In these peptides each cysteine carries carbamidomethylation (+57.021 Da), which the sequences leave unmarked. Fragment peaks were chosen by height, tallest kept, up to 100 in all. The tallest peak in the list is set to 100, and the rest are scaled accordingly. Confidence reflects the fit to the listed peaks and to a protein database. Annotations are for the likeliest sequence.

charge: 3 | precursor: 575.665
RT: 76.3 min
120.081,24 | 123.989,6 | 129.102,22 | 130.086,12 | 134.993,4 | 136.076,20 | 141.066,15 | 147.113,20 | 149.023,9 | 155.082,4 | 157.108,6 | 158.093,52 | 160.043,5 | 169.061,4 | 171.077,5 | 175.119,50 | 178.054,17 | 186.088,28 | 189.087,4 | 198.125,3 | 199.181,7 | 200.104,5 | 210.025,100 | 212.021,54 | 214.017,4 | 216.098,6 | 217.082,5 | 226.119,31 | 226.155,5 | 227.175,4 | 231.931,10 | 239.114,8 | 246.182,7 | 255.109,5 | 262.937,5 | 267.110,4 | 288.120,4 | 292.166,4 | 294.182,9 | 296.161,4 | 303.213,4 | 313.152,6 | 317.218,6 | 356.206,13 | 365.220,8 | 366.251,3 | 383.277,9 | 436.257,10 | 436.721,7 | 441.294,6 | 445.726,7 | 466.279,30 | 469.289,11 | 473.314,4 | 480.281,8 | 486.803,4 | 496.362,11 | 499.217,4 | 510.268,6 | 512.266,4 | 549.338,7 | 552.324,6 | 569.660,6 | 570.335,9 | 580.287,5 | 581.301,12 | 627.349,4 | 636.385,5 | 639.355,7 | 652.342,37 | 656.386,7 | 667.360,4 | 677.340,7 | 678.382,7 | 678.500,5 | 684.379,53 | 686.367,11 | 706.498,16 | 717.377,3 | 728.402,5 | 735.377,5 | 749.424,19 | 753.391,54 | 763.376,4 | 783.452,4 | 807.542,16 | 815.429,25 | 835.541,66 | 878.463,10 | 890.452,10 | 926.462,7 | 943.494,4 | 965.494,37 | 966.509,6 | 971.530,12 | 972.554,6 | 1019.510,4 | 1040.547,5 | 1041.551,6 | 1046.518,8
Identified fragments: y1 +R 175.119; y2 +K 303.213; y3 +Y 466.279; y4 +D 581.301; y5 +A 652.342; y6 +T 753.391; y7 +H 890.452; y7^2+ 445.726; b2 +LL 227.175; b3 +R 383.277; b4 +I 496.362; b6 +PL 706.498; b7 +E 835.541; b8^2+ +H 486.803; y1-18 157.108; y1-17 158.093; y6-18 735.377; y7-18^2+ 436.721; b3-17 366.251; a2 199.181; a6 678.500; a7 807.542; precursor-18^3+ 569.660; int(TAD) 288.120; Y immonium 136.076
Peptide candidates:
1. LLRIPLEHTADYKR (confident, 99%)
Monoisotopic mass: 1723.9733 Da
Backbone bonds with an ion: 11 of 13
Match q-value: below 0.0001
Protein match: Kinteoplast poly(A) polymerase complex 1 subunit (LtaPh_3228700, A0A640KPE5)
Protein positions: 444-457
Protein's organism: Leishmania tarentolae
Precursor neutral mass: 1723.973 Da
Order not fixed by the main ion series: P5-L6

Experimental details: The study's record names Leishmania tarentolae and Trypanosoma cruzi cruzi. enzyme=trypsin. Spectra were recorded on Q Exactive using HCD fragmentation.